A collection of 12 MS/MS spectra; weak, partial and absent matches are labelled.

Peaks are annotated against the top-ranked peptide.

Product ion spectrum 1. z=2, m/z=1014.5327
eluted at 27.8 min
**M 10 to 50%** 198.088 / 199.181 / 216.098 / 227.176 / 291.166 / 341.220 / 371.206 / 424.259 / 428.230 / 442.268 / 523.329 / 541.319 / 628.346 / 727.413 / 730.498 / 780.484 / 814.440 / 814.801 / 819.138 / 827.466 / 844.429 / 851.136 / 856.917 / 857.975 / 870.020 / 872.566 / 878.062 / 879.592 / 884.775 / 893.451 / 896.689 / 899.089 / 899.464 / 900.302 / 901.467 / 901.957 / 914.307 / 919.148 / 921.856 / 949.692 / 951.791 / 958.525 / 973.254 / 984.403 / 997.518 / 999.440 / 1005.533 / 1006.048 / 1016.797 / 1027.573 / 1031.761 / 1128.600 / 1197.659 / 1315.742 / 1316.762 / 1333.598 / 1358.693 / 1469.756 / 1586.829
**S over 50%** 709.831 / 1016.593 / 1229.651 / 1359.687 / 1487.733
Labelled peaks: 371.21: y3 +HSK, 541.32: y5 +GL, 628.35: y6 +S, 727.41: y7 +V, 899.46: y8 +D[Carbamidomethyl], 1027.57: y9 +K, 1128.60: y10 +T, 1229.65: y11 +T, 1358.69: y12 +E, 1586.83: y14 +VE, 844.43: y15(2+) +T, 901.47: y16(2+) +N, 227.18: b2 +LL, 341.22: b3 +N, 442.27: b4 +T, 424.26: b4-18, 523.33: b5-18, 1469.76: b13-18, 199.18: a2, 1005.53: precursor-18(2+), 1359.69: y12 13C
Putative peptide: LLNTVEETTKD[Carbamidomethyl]VSGLHSK
Assignment confidence: 0.70
Lower-ranked matches: none of these (0.30)

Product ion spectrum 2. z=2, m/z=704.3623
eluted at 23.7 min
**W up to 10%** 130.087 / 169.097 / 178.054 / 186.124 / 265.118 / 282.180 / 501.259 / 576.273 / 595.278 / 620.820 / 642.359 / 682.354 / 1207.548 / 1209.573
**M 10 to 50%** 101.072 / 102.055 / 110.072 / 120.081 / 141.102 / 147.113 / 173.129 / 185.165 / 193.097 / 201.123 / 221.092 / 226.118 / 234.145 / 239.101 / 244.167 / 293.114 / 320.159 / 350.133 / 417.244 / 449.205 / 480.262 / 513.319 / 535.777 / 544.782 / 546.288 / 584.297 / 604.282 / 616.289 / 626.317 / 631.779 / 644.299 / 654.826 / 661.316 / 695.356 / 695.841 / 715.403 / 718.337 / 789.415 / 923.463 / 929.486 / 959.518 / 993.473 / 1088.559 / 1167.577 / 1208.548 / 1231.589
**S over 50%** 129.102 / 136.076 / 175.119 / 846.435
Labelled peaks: 175.12: y1 +R, 417.24: y3 +IE, 546.29: y4 +E, 661.32: y5 +D, 846.44: y6 +K[Carbamidomethyl], 959.52: y7 +L, 480.26: y7(2+), 1088.56: y8 +E, 544.78: y8(2+), 626.32: y9(2+) +Y, 654.83: y10(2+) +G, 320.16: b3 +VGY, 449.21: b4 +E, 535.78: y8-18(2+), 129.10: a2, 695.36: precursor-18(2+), 695.84: precursor-17(2+), 193.10: int(GY-28), 221.09: int(GY), 265.12: int(YE-28), 293.11: int(YE), 350.13: int(GYE), 102.06: Imm-E, 136.08: Imm-Y
Putative peptide: VGYELK[Carbamidomethyl]DEIER
Assignment confidence: 0.60
Lower-ranked matches: VGYELKD[Carbamidomethyl]EIER (0.15); none of these (0.25)
Too few site-determining ions to place the modification firmly.

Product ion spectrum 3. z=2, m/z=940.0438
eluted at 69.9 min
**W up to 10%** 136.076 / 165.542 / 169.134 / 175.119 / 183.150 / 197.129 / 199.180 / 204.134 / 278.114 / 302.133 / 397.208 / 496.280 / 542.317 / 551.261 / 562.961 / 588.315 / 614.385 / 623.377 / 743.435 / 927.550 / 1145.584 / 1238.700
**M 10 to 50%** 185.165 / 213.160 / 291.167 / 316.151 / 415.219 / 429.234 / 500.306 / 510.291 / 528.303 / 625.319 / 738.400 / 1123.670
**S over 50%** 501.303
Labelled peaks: no ion series assigned
Putative peptide: unidentified

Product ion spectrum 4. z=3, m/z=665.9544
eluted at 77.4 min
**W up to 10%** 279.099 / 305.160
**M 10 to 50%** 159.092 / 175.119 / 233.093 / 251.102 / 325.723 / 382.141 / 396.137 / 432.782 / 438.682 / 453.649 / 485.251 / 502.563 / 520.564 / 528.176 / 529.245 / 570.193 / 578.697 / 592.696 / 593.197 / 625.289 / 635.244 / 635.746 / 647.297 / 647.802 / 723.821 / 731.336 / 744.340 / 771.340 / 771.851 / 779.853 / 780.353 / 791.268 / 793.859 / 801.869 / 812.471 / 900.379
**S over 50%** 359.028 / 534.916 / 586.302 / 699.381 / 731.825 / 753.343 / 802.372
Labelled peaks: 175.12: y1 +R, 485.25: y3 +YF, 586.30: y4 +T, 699.38: y5 +L, 812.47: y6 +I, 647.30: y9(2+) +WQE[Cation:Ca], 753.34: y11(2+) +PD, 801.87: y12(2+) +P, 534.92: y12(3+), 279.10: b2 +YD, 305.16: y2-17, 744.34: y11-18(2+), 251.10: a2, 791.27: int(PPDWQE[Cation:Ca]), 159.09: Imm-W, 647.80: y9(2+) 13C, 802.37: y12(2+) 13C
Putative peptide: YDDPPDWQEILTYFR with a calcium ion in place of two protons (+37.947 Da); the site is not settled
Assignment confidence: 0.90
Lower-ranked matches: none
Organism: Homo sapiens

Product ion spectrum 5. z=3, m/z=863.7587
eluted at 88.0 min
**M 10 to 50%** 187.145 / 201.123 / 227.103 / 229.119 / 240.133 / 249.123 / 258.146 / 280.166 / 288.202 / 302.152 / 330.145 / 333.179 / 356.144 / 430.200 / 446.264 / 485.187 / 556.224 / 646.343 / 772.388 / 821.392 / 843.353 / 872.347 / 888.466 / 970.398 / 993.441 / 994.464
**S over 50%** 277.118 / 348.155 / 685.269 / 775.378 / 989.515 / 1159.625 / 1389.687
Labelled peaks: 333.18: y2 +E[Carbamidomethyl]K, 446.26: y3 +I, 646.34: y5 +EA, 775.38: y6 +E, 888.47: y7 +L, 989.52: y8 +T, 1159.63: y10 +GL, 277.12: b2 +EF, 348.16: b3 +A, 330.15: b3-18, 249.12: a2, 227.10: int(PE), 356.14: int(PEE), 485.19: int(PEEE), 556.22: int(PEEEA), 685.27: int(PEEEAE)
Putative peptide: EFAIPEEEAEWVGLTLEEAIE[Carbamidomethyl]K
Assignment confidence: 0.30
Lower-ranked matches: none of these (0.70)

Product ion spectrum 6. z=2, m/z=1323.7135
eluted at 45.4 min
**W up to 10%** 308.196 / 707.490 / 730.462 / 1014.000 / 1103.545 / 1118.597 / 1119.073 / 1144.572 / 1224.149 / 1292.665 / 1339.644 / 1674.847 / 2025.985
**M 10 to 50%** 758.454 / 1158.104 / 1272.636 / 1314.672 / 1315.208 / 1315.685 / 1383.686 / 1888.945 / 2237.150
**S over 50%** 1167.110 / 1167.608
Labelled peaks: 1383.69: y12, 1674.85: y14 +YQ, 1888.95: y16 +TL, 2025.99: y17 +H, 1118.60: y19(2+) +PI, 1167.11: y20(2+) +P, 758.45: b7, 1158.10: y20-18(2+), 730.46: a7, 1315.21: precursor-17(2+), 308.20: int(LPP), 1167.61: y20(2+) 13C
Putative peptide: LSLPPIHTLYQPR[Dimethyl]FGNSQSFTSK
Assignment confidence: 0.30
Lower-ranked matches: none of these (0.70)

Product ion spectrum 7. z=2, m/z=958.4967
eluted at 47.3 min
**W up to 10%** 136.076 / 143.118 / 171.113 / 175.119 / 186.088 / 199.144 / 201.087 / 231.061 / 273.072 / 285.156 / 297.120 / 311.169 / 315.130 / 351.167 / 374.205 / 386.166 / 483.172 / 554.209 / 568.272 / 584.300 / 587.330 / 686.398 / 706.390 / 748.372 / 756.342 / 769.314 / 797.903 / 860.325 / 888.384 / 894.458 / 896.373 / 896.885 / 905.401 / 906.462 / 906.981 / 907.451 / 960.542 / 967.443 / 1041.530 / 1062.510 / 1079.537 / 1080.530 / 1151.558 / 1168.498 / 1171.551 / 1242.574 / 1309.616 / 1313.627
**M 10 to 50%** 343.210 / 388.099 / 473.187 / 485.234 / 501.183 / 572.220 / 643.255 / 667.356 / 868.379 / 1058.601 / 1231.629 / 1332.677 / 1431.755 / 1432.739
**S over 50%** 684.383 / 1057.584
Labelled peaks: 175.12: y1 +R, 343.21: y3 +PA, 587.33: y5 +PF, 684.38: y6 +P, 1057.58: y9 +PYL, 1231.63: y10 +C[Propionamide], 1332.68: y11 +T, 1431.76: y12 +V, 171.11: b2 +VA, 485.23: b5 +EGQ, 584.30: b6 +V, 667.36: y6-17, 143.12: a2, 186.09: int(GQ), 201.09: int(AE), 285.16: int(GQV), 297.12: int(EGQ-18), 315.13: int(EGQ), 374.21: int(PYL), 386.17: int(AEGQ), 136.08: Imm-Y
Putative peptide: VAEGQVTC[Propionamide]PYLPPFPAR
Assignment confidence: 0.90
Lower-ranked matches: none
Chemical formula: C88H134N22O24S
Organism: Homo sapiens
Order not fixed by the main ion series: V1-A2, E3-Q5, P9-L11, P13-F14, P15-A16

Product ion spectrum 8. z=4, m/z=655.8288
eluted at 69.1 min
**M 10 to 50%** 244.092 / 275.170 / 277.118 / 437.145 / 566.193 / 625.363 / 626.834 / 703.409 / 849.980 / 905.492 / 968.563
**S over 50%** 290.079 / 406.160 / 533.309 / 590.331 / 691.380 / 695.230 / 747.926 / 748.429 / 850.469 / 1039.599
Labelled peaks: no ion series assigned
Putative peptide: not identified

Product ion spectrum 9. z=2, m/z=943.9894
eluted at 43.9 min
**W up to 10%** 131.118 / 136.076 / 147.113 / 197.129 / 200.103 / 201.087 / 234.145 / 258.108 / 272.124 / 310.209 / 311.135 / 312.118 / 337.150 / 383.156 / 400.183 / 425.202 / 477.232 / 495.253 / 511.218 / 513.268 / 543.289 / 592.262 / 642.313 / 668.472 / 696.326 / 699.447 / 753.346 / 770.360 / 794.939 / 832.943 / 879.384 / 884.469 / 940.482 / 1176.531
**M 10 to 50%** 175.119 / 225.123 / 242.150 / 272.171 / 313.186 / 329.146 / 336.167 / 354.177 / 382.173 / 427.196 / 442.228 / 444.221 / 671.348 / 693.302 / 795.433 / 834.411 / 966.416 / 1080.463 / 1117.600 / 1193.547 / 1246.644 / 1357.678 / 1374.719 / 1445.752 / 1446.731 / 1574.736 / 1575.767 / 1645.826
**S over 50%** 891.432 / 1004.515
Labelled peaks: 175.12: y1 +R, 272.17: y2 +P, 444.22: y3 +D[Carbamidomethyl], 543.29: y4 +V, 671.35: y5 +Q, 834.41: y6 +Y, 891.43: y7 +G, 1004.52: y8 +L, 1117.60: y9 +L, 1246.64: y10 +E, 1445.75: y12 +AQ, 1645.83: y14 +AE, 242.15: b2 +LQ, 313.19: b3 +A, 442.23: b4 +E, 513.27: b5 +A, 427.20: y3-17, 1357.68: y11-17, 225.12: b2-17, 425.20: b4-17, 495.25: b5-18, 753.35: b7-17, 200.10: int(QA), 201.09: int(AE), 258.11: int(QE), 272.12: int(VD[Carbamidomethyl]), 311.14: int(QAE-18), 329.15: int(QAE), 400.18: int(QVD[Carbamidomethyl]), 136.08: Imm-Y
Putative peptide: LQAEAQELLGYQVD[Carbamidomethyl]PR
Assignment confidence: 0.90
Lower-ranked matches: none
Chemical formula: C82H131N23O28
Organism: Homo sapiens
Order not fixed by the main ion series: L1-Q2

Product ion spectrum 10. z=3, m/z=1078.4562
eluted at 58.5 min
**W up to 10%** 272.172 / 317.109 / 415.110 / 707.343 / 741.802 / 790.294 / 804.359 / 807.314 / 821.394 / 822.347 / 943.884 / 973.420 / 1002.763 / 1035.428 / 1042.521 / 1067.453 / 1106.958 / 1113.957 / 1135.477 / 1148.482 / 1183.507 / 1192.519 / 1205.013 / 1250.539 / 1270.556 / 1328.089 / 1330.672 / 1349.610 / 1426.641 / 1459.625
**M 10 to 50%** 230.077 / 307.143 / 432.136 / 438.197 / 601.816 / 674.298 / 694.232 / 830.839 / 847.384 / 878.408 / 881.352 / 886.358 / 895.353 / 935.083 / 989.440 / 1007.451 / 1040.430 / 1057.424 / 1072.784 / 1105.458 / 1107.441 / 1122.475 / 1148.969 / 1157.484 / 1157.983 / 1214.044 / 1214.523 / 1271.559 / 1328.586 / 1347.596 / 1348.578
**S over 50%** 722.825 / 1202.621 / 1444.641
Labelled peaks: 272.17: y2 +PR, 707.34: y6, 821.39: y7 +N, 878.41: y8 +G, 1007.45: y9 +E, 1122.48: y10 +D, 1250.54: y11 +Q, 1347.60: y12 +P, 674.30: y12(2+), 1444.64: y13 +P, 722.83: y13(2+), 1057.42: y19(2+), 1106.96: y20(2+) +V, 1157.48: y21(2+) +T, 1270.56: y23(2+) +LL, 1328.09: y24(2+) +D, 230.08: b2 +DN, 317.11: b3 +S, 432.14: b4 +D, 694.23: b6 +FD, 807.31: b7 +L, 804.36: y7-17, 989.44: y9-18, 1105.46: y10-17, 1426.64: y13-18, 1148.48: y21-18(2+), 1148.97: y21-17(2+), 1205.01: y22-18(2+), 415.11: b4-17, 790.29: b7-17, 1072.78: precursor-17(3+), 438.20: int(NEPP), 1157.98: y21(2+) 13C, 1328.59: y24(2+) 13C
Putative peptide: DNSDFDLLTVSETANEPPQDEGNSFNSPR plus a calcium ion in place of two protons (+37.947 Da), site not determined
Assignment confidence: 0.90
Lower-ranked matches: none
Organism: Homo sapiens

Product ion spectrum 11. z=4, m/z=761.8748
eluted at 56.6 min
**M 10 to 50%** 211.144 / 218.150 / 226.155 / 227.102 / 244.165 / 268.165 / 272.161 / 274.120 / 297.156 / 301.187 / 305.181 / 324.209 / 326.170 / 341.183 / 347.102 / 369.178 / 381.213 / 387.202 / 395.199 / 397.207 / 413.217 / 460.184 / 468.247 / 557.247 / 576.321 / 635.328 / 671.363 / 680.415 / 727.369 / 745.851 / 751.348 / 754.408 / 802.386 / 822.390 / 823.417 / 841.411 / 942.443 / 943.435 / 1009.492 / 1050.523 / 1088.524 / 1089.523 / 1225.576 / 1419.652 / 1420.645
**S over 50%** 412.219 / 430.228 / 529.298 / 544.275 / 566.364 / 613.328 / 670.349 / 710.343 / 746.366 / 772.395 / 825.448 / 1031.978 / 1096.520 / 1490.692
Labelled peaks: 218.15: y2 +AK, 305.18: y3 +S, 468.25: y4 +Y, 710.34: y6 +NQ, 823.42: y7 +L, 412.22: y7(2+), 1009.49: y9 +GE, 1096.52: y10 +S, 1225.58: y11 +E, 1419.65: y13 +GH, 1490.69: y14 +A, 745.85: y14(2+), 802.39: y15(2+) +I, 1031.98: y19(2+), 1088.52: y20(2+) +L, 272.16: b2 +[Carbamidomethyl]-IT, 430.23: b4 +SA, 529.30: b5 +V, 772.40: b7 +WG, 341.18: b3-18, 244.17: a2, 211.14: int(PL), 268.17: int(GPL), 274.12: int(C[Carbamidomethyl]I), 347.10: int(GEC[Carbamidomethyl]), 397.21: int(PLGE), 460.18: int(LGEC[Carbamidomethyl])
Putative peptide: [Carbamidomethyl]-ITSAVWGPLGEC[Carbamidomethyl]IIAGHESGELNQYSAK
Assignment confidence: 0.65
Lower-ranked matches: none of these (0.35)

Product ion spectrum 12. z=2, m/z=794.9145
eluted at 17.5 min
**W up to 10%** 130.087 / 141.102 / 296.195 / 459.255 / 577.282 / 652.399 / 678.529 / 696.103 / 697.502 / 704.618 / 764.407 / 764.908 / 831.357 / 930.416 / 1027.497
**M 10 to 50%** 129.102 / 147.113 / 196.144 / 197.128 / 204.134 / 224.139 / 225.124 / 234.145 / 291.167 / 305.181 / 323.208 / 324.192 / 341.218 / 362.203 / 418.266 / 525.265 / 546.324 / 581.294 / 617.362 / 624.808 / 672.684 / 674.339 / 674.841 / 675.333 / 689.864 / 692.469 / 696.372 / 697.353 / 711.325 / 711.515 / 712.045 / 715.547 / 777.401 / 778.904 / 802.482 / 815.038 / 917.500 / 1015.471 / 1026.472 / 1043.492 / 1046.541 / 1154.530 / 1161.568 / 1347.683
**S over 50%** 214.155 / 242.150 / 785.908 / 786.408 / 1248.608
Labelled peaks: 147.11: y1 +K, 234.15: y2 +S, 305.18: y3 +A, 418.27: y4 +L, 546.32: y5 +Q, 617.36: y6 +A, 802.48: y7 +K[Carbamidomethyl], 917.50: y8 +D, 459.26: y8(2+), 1046.54: y9 +E, 1161.57: y10 +D, 581.29: y10(2+), 1248.61: y11 +S, 624.81: y11(2+), 1347.68: y12 +V, 674.34: y12(2+), 242.15: b2 +QL, 341.22: b3 +V, 1043.49: b9, 129.10: y1-18, 130.09: y1-17, 224.14: b2-18, 225.12: b2-17, 323.21: b3-18, 324.19: b3-17, 525.27: b5-18, 1026.47: b9-17, 1154.53: b10-17, 577.28: b10-18(2+), 214.16: a2, 785.91: precursor-18(2+), 786.41: precursor-17(2+), 674.84: y12(2+) 13C
Putative peptide: QLVSDEDK[Carbamidomethyl]AQLASK
Assignment confidence: 0.90
Lower-ranked matches: none
Chemical formula: C66H113N19O26
Organism: Homo sapiens
Order not fixed by the main ion series: Q1-L2

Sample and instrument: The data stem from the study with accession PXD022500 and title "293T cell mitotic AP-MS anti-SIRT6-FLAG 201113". organism=Homo sapiens. The study asks how SIRT6 and the anaphase-promoting complex (APC/C) regulate each other during mitosis. HEK293T cells stably expressing FLAG-tagged SIRT6 or an empty vector were arrested in mitosis with paclitaxel, and anti-FLAG immunoprecipitates were analysed by affinity purification mass spectrometry to find SIRT6 interaction partners. Sample conditions: strain: HEK293T; material: cells; treatment: paclitaxel (mitotic arrest); time: mitosis; medium: DMEM with 10% fetal bovine serum; extract: anti-FLAG immunoprecipitation, in-gel digest. Enzyme used for proteolysis: trypsin. Instrument: Q Exactive HF; fragmentation: HCD.